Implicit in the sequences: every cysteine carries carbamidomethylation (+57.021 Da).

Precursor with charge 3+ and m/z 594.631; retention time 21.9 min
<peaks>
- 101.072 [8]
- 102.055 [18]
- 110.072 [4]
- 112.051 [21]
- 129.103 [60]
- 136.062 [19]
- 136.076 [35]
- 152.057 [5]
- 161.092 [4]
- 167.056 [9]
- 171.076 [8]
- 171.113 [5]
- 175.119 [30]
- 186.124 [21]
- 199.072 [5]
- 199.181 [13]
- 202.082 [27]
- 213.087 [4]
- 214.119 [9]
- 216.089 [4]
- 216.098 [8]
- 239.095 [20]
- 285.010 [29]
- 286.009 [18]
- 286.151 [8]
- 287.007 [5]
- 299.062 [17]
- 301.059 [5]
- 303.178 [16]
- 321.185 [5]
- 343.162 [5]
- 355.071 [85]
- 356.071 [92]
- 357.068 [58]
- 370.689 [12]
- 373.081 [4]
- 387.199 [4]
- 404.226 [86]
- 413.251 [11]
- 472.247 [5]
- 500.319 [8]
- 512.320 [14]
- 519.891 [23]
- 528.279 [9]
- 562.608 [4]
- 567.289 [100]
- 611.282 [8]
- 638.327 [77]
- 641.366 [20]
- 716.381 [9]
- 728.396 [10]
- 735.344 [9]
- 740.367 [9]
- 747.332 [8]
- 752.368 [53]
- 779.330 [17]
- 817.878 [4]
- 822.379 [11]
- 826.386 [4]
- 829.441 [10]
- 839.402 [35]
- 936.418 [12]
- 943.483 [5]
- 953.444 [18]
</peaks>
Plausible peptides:
1) IGKNVESTNSNAYTQR (prob. 99%)
Theoretical neutral mass: 1780.8704 Da
Protein match: Leucine zipper protein 1 (LUZP1, Q86V48)
Position in protein: 940-955
Identified fragments:
101.072	immonium Q
102.055	immonium E
136.076	immonium Y
171.113	b2
175.119	y1
186.124	GK internal
202.082	NS internal
214.119	NV internal
216.098	TN internal
286.151	y2-NH3
303.178	y2
321.185	b6++
343.162	NVE internal
387.199	y3-NH3
404.226	y3
413.251	b4
472.247	b9++
512.320	b5
567.289	y4
638.327	y5
641.366	b6
728.396	b7
735.344	y6-NH3
752.368	y6
822.379	y7-NH3
826.386	y15-NH3++
829.441	b8
839.402	y7
936.418	y8-NH3
943.483	b9
953.444	y8

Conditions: Sampled organism(s): Homo sapiens. Recorded for this sample: strain: K562; material: nuclear fraction; extract: total protein; method: nanoLC-MS/MS Q Exactive Plus, data-dependent. Proteolysis: trypsin. Fragmentation was done with HCD.